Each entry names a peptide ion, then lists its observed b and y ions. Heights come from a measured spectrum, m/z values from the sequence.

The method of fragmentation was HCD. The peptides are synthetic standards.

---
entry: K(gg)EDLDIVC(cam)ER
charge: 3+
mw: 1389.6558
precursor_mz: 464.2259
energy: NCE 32
peaks:
  175.119: 11  # y1
  232.600: 2  # y3²⁺
  282.134: 4  # y4²⁺
  304.162: 6  # y2
  358.167: 2  # b5²⁺
  372.188: 5  # b2
  464.192: 100  # y3
  487.215: 11  # b3
  563.261: 51  # y4
  600.299: 8  # b4
  676.345: 11  # y5
  715.326: 30  # b5
  791.372: 6  # y6
  828.410: 11  # b6

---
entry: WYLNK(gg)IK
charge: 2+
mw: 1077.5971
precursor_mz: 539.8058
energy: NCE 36
peaks:
  147.113: 32  # y1
  260.197: 14  # y2
  350.150: 17  # b2
  463.234: 3  # b3
  502.335: 35  # y3
  616.378: 48  # y4
  729.462: 100  # y5
  892.525: 56  # y6

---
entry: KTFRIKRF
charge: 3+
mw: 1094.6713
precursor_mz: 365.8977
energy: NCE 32
peaks:
  166.086: 2  # y1
  322.187: 3  # y2
  360.237: 18  # y5²⁺
  433.772: 17  # y6²⁺
  450.282: 6  # y3
  484.295: 100  # y7²⁺
  563.366: 12  # y4
  646.404: 8  # b5